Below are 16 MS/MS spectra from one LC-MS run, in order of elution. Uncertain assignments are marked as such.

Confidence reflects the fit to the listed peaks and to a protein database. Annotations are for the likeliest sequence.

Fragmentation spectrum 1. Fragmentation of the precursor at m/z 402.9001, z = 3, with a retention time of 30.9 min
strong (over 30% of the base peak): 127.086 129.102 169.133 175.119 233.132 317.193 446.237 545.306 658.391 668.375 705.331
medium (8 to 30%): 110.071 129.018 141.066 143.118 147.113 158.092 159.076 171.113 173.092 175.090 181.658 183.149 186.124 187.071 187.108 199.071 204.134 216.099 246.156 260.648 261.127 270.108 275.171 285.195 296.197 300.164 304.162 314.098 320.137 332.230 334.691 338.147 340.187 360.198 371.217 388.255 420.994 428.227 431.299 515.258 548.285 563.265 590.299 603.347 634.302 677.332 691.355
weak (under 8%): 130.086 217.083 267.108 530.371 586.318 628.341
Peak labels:
mz,ion
147.113,y1
332.230,y3
431.299,y4
530.371,y5
338.147,b3
548.285,b5
677.332,b6
129.102,y1-H2O
130.086,y1-NH3
320.137,b3-H2O
173.092,a2
110.071,imm. H
Shortlist: {"AEHPIEVVGKK": 0.90}
Monoisotopic mass: 1205.6768 Da; Bonds covered: 6 of 10; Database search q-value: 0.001; Protein: Ketol-acid reductoisomerase (NADP(+)) (ilvC, P9WKJ7); Position in protein: 311-321; Peptide ends: one end was not made by the enzyme

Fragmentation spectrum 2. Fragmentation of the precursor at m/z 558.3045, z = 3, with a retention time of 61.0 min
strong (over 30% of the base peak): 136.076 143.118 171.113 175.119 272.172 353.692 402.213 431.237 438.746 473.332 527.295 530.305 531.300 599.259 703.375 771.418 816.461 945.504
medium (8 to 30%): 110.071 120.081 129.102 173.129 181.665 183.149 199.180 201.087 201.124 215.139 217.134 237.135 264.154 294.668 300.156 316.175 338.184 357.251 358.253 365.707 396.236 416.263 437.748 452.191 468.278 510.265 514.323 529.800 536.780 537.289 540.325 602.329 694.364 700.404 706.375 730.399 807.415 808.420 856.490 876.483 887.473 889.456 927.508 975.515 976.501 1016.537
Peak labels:
mz,ion
175.119,y1
272.172,y2
527.295,y5
264.154,y5 2+
771.418,y7
927.508,y9
237.135,b2
294.668,b5 2+
338.184,b6 2+
402.213,b8 2+
510.265,y5-NH3
217.134,b4-H2O 2+
110.071,imm. H
120.081,imm. F
Shortlist: {"HVLTHSAGVPFPTGPR": 0.99}
Monoisotopic mass: 1671.8845 Da; Bonds covered: 9 of 15; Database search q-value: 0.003; Protein: Probable lipase LipE (lipE, P72041); Position in protein: 141-156

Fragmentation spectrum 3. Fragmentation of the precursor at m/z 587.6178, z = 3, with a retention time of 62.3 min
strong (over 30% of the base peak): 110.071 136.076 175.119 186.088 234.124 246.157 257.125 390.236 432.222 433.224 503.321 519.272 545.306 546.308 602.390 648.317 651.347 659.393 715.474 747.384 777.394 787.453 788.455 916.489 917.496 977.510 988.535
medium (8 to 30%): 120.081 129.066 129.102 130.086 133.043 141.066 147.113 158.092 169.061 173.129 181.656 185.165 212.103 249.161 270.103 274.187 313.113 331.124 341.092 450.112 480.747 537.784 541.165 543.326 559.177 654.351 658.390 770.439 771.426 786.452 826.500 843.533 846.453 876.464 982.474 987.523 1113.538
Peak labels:
mz,ion
175.119,y1
519.272,y4
648.317,y5
747.384,y6
1113.538,b11
158.092,y1-NH3
433.224,b4-NH3
110.071,imm. H
133.043,imm. C(cam)
136.076,imm. Y
Shortlist: {"AQHLAGN(+0.98)TGYVEALC(+57.02)R": 0.55, "AQ(+0.98)HLAGNTGYVEALC(+57.02)R": 0.10}

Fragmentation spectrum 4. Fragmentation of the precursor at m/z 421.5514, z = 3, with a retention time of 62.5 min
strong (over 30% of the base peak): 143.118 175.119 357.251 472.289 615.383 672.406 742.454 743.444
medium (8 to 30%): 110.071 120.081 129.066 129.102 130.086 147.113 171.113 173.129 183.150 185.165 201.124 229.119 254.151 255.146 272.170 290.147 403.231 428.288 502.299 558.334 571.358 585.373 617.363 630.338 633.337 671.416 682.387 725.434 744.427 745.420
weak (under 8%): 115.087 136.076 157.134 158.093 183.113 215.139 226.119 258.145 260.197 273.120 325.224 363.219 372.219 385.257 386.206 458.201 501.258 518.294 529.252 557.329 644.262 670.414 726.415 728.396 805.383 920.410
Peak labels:
mz,ion
175.119,y1
290.147,y2
403.231,y3
633.337,y5
805.383,y7
920.410,y8
258.145,b5 2+
158.093,y1-NH3
273.120,y2-NH3
386.206,y3-NH3
325.224,b3-H2O
120.081,imm. F
Shortlist: {"KLTDGDFT(-18.01)LDR": 0.30, "KLTDGD(-18.01)FTLDR": 0.05}
The peaks do not settle the modification site.

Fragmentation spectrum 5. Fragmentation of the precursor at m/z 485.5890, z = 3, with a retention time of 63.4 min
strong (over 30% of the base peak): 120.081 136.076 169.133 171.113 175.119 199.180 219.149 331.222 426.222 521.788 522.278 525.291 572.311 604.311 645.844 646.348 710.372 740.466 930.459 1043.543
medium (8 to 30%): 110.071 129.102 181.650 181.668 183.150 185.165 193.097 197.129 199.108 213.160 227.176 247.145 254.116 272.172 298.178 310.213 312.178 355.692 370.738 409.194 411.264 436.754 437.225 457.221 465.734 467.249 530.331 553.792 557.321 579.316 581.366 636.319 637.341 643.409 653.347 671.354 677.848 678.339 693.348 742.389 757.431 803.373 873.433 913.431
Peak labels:
mz,ion
175.119,y1
331.222,y2
436.754,y7 2+
553.792,y9 2+
604.311,y10 2+
677.848,y11 2+
247.145,b2
671.354,y5-NH3
742.389,y6-NH3
521.788,y9-CH4SO 2+
572.311,y10-CH4SO 2+
645.844,y11-CH4SO 2+
219.149,a2
120.081,imm. F
646.348,y11-CH4SO 2+ isotope
Shortlist: {"VFTSM(+15.99)LAIEDRR isolated at M+1": 0.99}
Monoisotopic mass: 1452.7395 Da; Bonds covered: 6 of 11; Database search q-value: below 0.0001; Protein: 2-oxoadipate dioxygenase/decarboxylase (Rv3292, P9WL01); Position in protein: 126-137

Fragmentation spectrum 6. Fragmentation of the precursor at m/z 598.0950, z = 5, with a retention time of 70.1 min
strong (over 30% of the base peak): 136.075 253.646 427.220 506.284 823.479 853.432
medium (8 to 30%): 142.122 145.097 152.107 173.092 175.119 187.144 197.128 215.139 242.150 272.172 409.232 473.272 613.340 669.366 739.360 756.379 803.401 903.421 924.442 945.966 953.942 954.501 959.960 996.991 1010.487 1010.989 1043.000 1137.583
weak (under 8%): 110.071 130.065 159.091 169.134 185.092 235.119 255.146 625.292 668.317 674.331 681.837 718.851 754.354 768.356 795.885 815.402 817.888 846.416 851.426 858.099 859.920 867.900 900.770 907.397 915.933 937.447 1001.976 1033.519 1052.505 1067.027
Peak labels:
mz,ion
175.119,y1
272.172,y2
409.232,y3
506.284,y4
253.646,y4 2+
756.379,y6
853.432,y7
427.220,y7 2+
1137.583,y11
900.770,y24 3+
215.139,b2
1010.487,b19 2+
1067.027,b20 2+
255.146,y2-NH3
739.360,y6-NH3
996.991,y18-H2O 2+
197.128,b2-H2O
1001.976,b19-NH3 2+
187.144,a2
145.097,internal TA-CO
173.092,internal TA
185.092,internal PS
235.119,internal PH
242.150,internal QL
110.071,imm. H
136.075,imm. Y
1010.989,b19 2+ isotope
Shortlist: {"LTAEQLDGFRQEHSHVGGGLPSYPHPR isolated at M+1": 0.50, "LTAEQLDGFRQ(+0.98)EHSHVGGGLPSYPHPR": 0.15, "LTAEQ(+0.98)LDGFRQEHSHVGGGLPSYPHPR": 0.15}
Protein: Pyruvate dehydrogenase E1 component (aceE, P9WIS9); Position in protein: 185-211

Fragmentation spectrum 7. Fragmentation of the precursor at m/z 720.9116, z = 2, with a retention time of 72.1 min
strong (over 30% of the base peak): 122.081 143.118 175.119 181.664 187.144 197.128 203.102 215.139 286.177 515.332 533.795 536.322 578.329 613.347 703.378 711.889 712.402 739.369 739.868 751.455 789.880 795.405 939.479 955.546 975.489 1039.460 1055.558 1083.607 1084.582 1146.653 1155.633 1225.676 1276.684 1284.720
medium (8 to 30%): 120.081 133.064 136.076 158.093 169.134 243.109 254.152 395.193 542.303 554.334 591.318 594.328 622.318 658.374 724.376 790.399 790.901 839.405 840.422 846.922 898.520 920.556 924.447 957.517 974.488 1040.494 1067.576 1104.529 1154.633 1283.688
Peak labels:
mz,ion
175.119,y1
515.332,y5
751.455,y7
898.520,y8
955.546,y9
1083.607,y10
1154.633,y11
1225.676,y12
613.347,y12 2+
215.139,b2
286.177,b3
542.303,b6
158.093,y1-NH3
533.795,y10-NH3 2+
197.128,b2-H2O
187.144,a2
711.889,prec-NH3 2+
120.081,imm. F
1155.633,y11 isotope
Shortlist: {"TLAAQGFHVVAVAR isolated at M+1": 0.99}
Monoisotopic mass: 1438.8045 Da; Bonds covered: 8 of 13; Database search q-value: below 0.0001; Protein: Uncharacterized oxidoreductase Rv0484c (Rv0484c, P9WGR5); Position in protein: 27-40

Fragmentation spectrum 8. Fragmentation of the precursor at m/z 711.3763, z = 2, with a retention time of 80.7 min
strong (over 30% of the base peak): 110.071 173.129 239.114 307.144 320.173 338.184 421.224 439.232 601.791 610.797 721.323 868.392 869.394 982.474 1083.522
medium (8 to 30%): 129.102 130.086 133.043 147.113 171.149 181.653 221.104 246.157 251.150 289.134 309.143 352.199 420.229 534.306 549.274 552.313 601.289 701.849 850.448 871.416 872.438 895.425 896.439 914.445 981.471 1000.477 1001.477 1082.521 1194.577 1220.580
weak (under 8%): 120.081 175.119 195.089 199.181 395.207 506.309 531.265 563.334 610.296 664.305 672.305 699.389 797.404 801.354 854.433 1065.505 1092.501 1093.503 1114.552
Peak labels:
mz,ion
175.119,y1
506.309,y4
563.334,y5
850.448,y8
1194.577,y11
199.181,a2
120.081,imm. F
Shortlist: {"LLDTQTADGFAIR isolated at M+1": 0.55, "HTRPRRNGNASR": 0.05}
The fragments do not clearly separate these candidates.

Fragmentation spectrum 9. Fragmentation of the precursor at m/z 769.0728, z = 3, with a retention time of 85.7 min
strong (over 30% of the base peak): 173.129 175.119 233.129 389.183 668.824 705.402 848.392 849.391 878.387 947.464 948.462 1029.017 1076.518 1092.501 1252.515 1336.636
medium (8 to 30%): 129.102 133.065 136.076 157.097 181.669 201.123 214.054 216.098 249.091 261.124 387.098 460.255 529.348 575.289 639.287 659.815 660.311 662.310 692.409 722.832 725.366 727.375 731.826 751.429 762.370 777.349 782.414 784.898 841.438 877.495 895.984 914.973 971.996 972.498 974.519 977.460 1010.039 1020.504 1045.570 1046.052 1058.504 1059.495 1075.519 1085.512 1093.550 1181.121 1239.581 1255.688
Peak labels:
mz,ion
175.119,y1
1255.688,y13
974.519,y21 2+
1010.039,y22 2+
1045.570,y23 2+
216.098,b2
1336.636,b15
668.824,b15 2+
725.366,b16 2+
659.815,b15-H2O 2+
660.311,b15-NH3 2+
Shortlist: {"NTAAGTGVALGHN(+0.98)GNLVNAAALAAR": 0.30, "NTAAGTGVALGHNGN(+0.98)LVNAAALAAR": 0.05}
The peaks do not settle the modification site.

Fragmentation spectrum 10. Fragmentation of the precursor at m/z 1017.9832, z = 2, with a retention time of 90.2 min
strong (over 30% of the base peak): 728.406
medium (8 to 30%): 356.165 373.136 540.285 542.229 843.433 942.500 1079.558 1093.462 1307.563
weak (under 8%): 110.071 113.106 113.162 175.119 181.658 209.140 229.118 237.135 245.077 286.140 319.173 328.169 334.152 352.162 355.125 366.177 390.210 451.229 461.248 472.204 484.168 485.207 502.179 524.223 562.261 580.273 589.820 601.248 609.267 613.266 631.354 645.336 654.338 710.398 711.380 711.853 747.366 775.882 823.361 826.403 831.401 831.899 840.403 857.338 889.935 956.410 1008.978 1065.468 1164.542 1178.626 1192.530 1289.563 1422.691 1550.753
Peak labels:
mz,ion
175.119,y1
319.173,y3
390.210,y4
461.248,y5
631.354,y7
728.406,y8
843.433,y9
942.500,y10
1079.558,y11
540.285,y11 2+
1178.626,y12
589.820,y12 2+
654.338,y13 2+
1422.691,y14
711.853,y14 2+
747.366,y15 2+
1550.753,y16
775.882,y16 2+
840.403,y17 2+
889.935,y18 2+
356.165,b3
485.207,b4
542.229,b5
613.266,b6
857.338,b8
956.410,b9
1093.462,b10
1192.530,b11
1307.563,b12
710.398,y8-H2O
711.380,y8-NH3
826.403,y9-NH3
645.336,y13-H2O 2+
831.401,y17-H2O 2+
831.899,y17-NH3 2+
524.223,b5-H2O
328.169,a3
1065.468,a10
1164.542,a11
1008.978,prec-H2O 2+
209.140,internal VH-CO
229.118,internal VE
237.135,internal VH
245.077,internal DE
286.140,internal VEG
352.162,internal HVD
366.177,internal EVH
373.136,internal EGAD
451.229,internal VHVD
110.071,imm. H
Shortlist: {"C(+39.99)LVEGADEVHVDPGIAASGR": 0.75}

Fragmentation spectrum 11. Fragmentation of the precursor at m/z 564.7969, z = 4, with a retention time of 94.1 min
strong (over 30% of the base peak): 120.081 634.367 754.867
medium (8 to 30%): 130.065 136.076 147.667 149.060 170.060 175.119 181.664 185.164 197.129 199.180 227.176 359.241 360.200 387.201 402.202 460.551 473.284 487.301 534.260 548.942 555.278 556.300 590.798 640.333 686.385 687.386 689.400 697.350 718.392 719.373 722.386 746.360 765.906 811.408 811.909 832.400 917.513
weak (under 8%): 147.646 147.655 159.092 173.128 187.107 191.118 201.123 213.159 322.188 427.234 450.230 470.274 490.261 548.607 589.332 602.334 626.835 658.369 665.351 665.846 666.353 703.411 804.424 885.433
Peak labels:
mz,ion
175.119,y1
359.241,y3
487.301,y4
634.367,y5
555.278,b10 2+
590.798,b11 2+
640.333,b12 2+
697.350,b13 2+
754.867,b14 2+
811.408,b15 2+
470.274,y4-NH3
746.360,b14-NH3 2+
120.081,imm. F
811.909,b15 2+ isotope
Shortlist: {"SGRPNTRPQDAVNDLFQAIR isolated at M+1": 0.90}
Monoisotopic mass: 2254.1567 Da; Bonds covered: 9 of 19; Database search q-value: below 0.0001; Protein: CRISPR system Cms protein Csm5 (csm5, P9WJF5); Position in protein: 187-206

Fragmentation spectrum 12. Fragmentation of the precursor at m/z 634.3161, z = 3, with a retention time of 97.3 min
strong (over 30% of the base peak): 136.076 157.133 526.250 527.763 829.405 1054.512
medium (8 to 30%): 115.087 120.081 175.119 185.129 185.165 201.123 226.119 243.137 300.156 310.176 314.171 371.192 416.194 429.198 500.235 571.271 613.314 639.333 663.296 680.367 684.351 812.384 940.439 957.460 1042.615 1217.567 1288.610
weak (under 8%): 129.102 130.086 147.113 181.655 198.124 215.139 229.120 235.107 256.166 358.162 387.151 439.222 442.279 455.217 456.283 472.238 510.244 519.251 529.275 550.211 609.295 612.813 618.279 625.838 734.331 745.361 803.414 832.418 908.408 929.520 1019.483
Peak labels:
mz,ion
147.113,y1
310.176,y2
439.222,y3
526.250,y4
639.333,y5
829.405,y6
957.460,y7
1054.512,y8
527.763,y8 2+
1217.567,y9
609.295,y9 2+
1288.610,y10
185.129,b2
256.166,b3
371.192,b4
613.314,b6
684.351,b7
129.102,y1-H2O
130.086,y1-NH3
812.384,y6-NH3
940.439,y7-NH3
519.251,y8-NH3 2+
157.133,a2
198.124,internal PQ-CO
201.123,internal IS
226.119,internal PQ
229.120,internal DI
235.107,internal AY
300.156,internal IAD
314.171,internal IEA
358.162,internal DIE
416.194,internal PQW(+3.99)
429.198,internal ADIE
529.275,internal PQW(+3.99)I
136.076,imm. Y
Shortlist: {"AIADIEAYPQW(+3.99)ISEYK": 0.90}
Monoisotopic mass: 1899.9254 Da; Bonds covered: 13 of 15; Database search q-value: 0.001; Protein: Conserved protein TB16.3 (TB16.3, O53519); Position in protein: 21-36

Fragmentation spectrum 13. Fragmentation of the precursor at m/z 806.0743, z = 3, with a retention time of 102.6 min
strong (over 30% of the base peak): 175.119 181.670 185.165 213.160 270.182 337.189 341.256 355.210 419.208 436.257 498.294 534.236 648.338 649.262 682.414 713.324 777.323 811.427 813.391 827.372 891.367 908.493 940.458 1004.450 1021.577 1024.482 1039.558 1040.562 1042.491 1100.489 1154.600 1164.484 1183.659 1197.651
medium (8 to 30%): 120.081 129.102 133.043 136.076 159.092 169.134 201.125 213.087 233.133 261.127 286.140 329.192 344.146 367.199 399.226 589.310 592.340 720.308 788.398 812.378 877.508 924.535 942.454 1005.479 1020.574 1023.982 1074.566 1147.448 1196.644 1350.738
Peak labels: no assignments
Shortlist: no reliable match

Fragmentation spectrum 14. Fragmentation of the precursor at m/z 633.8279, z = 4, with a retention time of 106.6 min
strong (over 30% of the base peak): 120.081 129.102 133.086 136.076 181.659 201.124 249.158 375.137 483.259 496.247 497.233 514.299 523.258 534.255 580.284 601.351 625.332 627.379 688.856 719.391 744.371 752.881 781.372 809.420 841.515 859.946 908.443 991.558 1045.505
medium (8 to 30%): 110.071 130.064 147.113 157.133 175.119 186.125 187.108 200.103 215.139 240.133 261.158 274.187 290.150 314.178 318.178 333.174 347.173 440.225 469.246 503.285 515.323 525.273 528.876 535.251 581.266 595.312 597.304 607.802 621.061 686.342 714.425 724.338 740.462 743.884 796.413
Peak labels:
mz,ion
147.113,y1
261.158,y2
318.178,y3
534.255,y5
908.443,y8
1045.505,y9
523.258,y9 2+
688.856,y12 2+
752.881,y13 2+
809.420,y14 2+
859.946,y15 2+
686.342,b7
129.102,y1-H2O
743.884,y13-H2O 2+
744.371,y13-NH3 2+
240.133,b2-NH3
120.081,b2-H2O 2+
496.247,b5-H2O
497.233,b5-NH3
597.304,b6-H2O
347.173,internal QAF
110.071,imm. H
Shortlist: {"QKDAATAQTLQAFLHW(+3.99)AITDGNK": 0.85}
Monoisotopic mass: 2531.2769 Da; Bonds covered: 11 of 22; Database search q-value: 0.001; Protein: Phosphate-binding protein PstS 1 (pstS1, P9WGU1); Position in protein: 323-345

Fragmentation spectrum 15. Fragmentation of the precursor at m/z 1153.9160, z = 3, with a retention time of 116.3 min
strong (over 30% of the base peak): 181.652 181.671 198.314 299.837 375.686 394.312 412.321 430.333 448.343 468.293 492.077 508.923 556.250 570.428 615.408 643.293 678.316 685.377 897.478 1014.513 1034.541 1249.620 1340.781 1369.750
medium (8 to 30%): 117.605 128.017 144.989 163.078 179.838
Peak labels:
mz,ion
468.293,y4
897.478,y8
1034.541,y9
1249.620,y11
556.250,b5
643.293,b6
678.316,b13 2+
Shortlist: {"FDGVHSADNLVEAITAGVTQIASQHTEQAPPVR isolated at M+1": 0.60}

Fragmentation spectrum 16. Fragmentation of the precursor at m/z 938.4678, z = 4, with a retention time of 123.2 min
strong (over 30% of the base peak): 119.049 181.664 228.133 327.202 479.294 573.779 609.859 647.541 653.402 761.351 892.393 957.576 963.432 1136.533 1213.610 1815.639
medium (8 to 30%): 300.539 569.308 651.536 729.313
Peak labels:
mz,ion
761.351,y6
892.393,y7
963.432,y8
228.133,b2
327.202,b3
653.402,b7
479.294,b5-H2O
Shortlist: {"VQVLGGVLTTPELAADAAATAQTSQFVM(+15.99)AMINDEDR isolated at M+1": 0.60}

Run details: Species: Mycobacterium tuberculosis H37Rv. The enzyme used for digestion was trypsin. Tandem mass spectra were obtained on Orbitrap Eclipse.